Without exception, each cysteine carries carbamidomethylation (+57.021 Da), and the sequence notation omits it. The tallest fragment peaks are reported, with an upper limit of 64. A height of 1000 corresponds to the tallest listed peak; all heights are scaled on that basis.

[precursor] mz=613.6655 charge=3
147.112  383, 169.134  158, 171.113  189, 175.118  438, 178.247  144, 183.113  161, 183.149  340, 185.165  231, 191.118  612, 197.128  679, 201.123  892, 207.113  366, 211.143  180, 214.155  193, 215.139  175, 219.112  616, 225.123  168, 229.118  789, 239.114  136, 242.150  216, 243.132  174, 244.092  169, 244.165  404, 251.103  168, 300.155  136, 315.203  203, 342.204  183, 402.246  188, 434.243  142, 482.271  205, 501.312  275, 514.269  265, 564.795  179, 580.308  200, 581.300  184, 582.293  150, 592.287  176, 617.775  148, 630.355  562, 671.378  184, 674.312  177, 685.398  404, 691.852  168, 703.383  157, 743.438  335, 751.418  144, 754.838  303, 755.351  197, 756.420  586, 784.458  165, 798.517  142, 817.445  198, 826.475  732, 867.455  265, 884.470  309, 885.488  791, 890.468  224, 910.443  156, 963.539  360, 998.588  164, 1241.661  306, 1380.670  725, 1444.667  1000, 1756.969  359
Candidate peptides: {"QLENLLTHM[+15.9949]IEVINR": 0.99}
Mods: oxidation on M9 | Matched intensity: 25% | Bond coverage: 10 of 14 | Protein match: Uncharacterized protein (g.31530, A0A1B6GWY4) | Residues whose order the peaks leave open: Q1-L2, E3-L5, I13-N14
Identified fragments:
147.112  383 none, 169.134  158 none, 171.113  189 none, 175.118  438 y1, 178.247  144 none, 183.113  161 none, 183.149  340 none, 185.165  231 none, 191.118  612 none, 197.128  679 none, 201.123  892 none, 207.113  366 none, 211.143  180 none, 214.155  193 a2, 215.139  175 none, 219.112  616 none, 225.123  168 b2-NH3, 229.118  789 none, 239.114  136 none, 242.150  216 b2, 243.132  174 none, 244.092  169 none, 244.165  404 none, 251.103  168 none, 300.155  136 none, 315.203  203 none, 342.204  183 none, 402.246  188 y3, 434.243  142 none, 482.271  205 y8-CH4SO++, 501.312  275 y4, 514.269  265 y8++, 564.795  179 y9++, 580.308  200 b5-H2O, 581.300  184 none, 582.293  150 none, 592.287  176 none, 617.775  148 none, 630.355  562 y5, 671.378  184 none, 674.312  177 none, 685.398  404 none, 691.852  168 none, 703.383  157 none, 743.438  335 y6, 751.418  144 none, 754.838  303 none, 755.351  197 none, 756.420  586 none, 784.458  165 none, 798.517  142 none, 817.445  198 none, 826.475  732 y7-CH4SO, 867.455  265 none, 884.470  309 none, 885.488  791 none, 890.468  224 y7, 910.443  156 none, 963.539  360 y8-CH4SO, 998.588  164 none, 1241.661  306 y10, 1380.670  725 none, 1444.667  1000 none, 1756.969  359 none

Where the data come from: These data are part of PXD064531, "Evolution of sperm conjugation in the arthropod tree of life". Sample conditions: organism: Cuerna striata; material: spermatostyles (pooled from several males); extract: SDS-PAGE gel slice, in-gel tryptic digest; fraction: gel slice 2. Digestion of the proteins employed trypsin. These spectra were measured on Orbitrap Fusion Lumos.